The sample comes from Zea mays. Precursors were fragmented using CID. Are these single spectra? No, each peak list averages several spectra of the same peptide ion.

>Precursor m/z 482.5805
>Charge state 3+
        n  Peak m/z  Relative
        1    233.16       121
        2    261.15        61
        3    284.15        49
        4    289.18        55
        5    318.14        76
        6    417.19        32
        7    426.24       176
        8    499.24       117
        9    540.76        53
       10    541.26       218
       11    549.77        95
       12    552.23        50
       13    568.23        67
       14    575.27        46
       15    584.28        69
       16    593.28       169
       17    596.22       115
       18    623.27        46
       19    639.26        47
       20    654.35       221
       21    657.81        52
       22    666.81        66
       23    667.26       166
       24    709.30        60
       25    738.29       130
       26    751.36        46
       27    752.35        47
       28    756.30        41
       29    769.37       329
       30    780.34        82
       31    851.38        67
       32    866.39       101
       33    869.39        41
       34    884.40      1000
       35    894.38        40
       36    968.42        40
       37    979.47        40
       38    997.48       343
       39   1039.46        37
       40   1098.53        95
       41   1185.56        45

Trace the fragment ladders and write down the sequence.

Neutral mass 1444.720 Da (precursor m/z 482.5805, 3+).

y ladder, read from the C-terminal end, beginning with water plus a proton (19.018):
y(n) 289.18: +270.16 = possibly N + R (order not shown)
y(n) 426.24: +137.06 = H
y(n) 541.26: +115.02 = D
y(n) 654.35: +113.09 = L/I
y(n) 769.37: +115.02 = D
y(n) 884.40: +115.03 = D
y(n) 997.48: +113.08 = L/I
y(n) 1098.53: +101.05 = T
y(n) 1185.56: +87.03 = S
Mass difference, last y ion to MH+: 260.17 = possibly F + L/I (order not shown)

From these steps alone: <gap 260.17>STLDDLDH<gap 270.16>. Leu and Ile weigh the same, so both are written L.

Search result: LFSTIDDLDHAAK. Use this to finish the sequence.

The gap of 260.17 is LF, calculated 260.152.
The gap of 270.16 is AAK, calculated 270.169.
The peptide's calculated mass is 1444.720 Da.

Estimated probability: 0.99
Peak assignments: a2 (233.16), b2 (261.15), y3 (289.18), STID internal (417.19), y4 (426.24), y9++ (499.24), y10-H2O++ (540.76), y5 (541.26), y10++ (549.77), y11-H2O++ (584.28), y11++ (593.28), y6 (654.35), y12-H2O++ (657.81), y12++ (666.81), y7-H2O (751.36), y7-NH3 (752.35), y7 (769.37), y8-H2O (866.39), y8 (884.40), y9-H2O (979.47), y9 (997.48), y10 (1098.53), y11 (1185.56)